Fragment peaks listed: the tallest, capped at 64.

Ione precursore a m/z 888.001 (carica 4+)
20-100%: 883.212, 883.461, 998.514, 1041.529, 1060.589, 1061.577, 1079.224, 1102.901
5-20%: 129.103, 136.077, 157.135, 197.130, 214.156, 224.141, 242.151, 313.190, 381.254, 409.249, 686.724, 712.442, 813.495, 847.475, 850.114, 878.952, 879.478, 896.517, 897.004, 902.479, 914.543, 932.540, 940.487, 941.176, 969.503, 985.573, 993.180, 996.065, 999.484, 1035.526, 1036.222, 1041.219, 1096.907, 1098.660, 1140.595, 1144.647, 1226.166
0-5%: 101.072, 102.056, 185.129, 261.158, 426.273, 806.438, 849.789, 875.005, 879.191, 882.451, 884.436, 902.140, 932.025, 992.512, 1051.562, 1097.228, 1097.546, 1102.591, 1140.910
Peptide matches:
1. ATALGNKPLAYILGHATVAQEPAYIATTPGLAINK (confidence 90%)
Mods: none
Calculated mass: 3547.9403 Da
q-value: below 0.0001
From protein: Acetyl-CoA acetyltransferase (DEACI_1115, A0A8S0WEZ2)
Species: Acididesulfobacillus acetoxydans
Neutral mass: 3547.975 Da
Order not fixed by the main ion series: A1-V18, A19-Q20, P22-Y24, P29-I33, N34-K35
Marked peaks: 101.072 -> imm. Q | 102.056 -> imm. E | 129.103 -> y1-H2O | 136.077 -> imm. Y | 261.158 -> y2 | 712.442 -> y7 | 813.495 -> y8 | 879.478 -> y17++ | 896.517 -> b18++ | 914.543 -> y9 | 985.573 -> y10 | 996.065 -> b20++ | 1060.589 -> b21++ | 1098.660 -> y11 | 1226.166 -> b24++

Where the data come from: Organism: Acididesulfobacillus acetoxydans. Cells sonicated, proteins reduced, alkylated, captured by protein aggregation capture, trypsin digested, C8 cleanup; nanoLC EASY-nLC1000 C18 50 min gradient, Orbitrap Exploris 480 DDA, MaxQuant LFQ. Recorded for this sample: strain: DSM 29876; material: cells; medium: anoxic basal medium with glycerol and yeast extract; time: mid-exponential phase; treatment: nitrate as electron acceptor (20 mM nitrate). Cleaved with trypsin. Run on Orbitrap Exploris 480, fragmented with HCD.